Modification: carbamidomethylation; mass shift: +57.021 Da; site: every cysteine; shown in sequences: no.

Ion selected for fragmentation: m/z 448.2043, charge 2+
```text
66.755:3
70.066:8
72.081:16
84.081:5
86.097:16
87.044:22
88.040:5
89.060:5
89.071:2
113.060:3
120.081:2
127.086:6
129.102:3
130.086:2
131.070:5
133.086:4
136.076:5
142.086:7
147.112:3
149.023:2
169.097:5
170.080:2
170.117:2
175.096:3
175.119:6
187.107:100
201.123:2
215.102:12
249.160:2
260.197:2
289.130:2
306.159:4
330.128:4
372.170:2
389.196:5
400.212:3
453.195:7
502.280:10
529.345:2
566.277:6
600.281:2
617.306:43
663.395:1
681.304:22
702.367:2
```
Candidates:
* DVDIM(ox)MR: confident
Molecular formula: C35H62N10O13S2 | Intensity explained: 69% | Cleavages seen: 5 of 6 | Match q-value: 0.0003 | Protein match: Serine/threonine-protein kinase RIO1 (Riok1, Q922Q2) | Protein positions: 442-448
Ion assignments: 72.08 = V immonium | 86.10 = L/I immonium | 88.04 = a1 | 175.12 = y1 | 187.11 = a2 | 215.10 = b2 | 289.13 = y2-17 | 306.16 = y2 | 330.13 = b3 | 389.20 = y3-64 | 453.20 = y3 | 502.28 = y4-64 | 566.28 = y4 | 617.31 = y5-64 | 681.30 = y5

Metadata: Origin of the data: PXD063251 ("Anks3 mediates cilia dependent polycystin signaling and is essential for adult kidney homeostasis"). Species sampled: Mus musculus. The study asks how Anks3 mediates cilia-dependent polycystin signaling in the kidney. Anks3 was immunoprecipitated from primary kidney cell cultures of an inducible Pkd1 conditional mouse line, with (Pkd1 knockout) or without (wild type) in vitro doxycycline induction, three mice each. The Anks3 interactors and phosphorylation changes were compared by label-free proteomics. Anti-Anks3 immunoprecipitation with Protein G magnetic beads; SDS-PAGE, 75 kDa band excised, in-gel reduction, alkylation and trypsin digestion; nanoACQUITY C18 nanoLC, Orbitrap HCD MS/MS, label-free quantitation, triplicate injections. Proteolytic enzyme: trypsin. Instrument: Q Exactive Plus.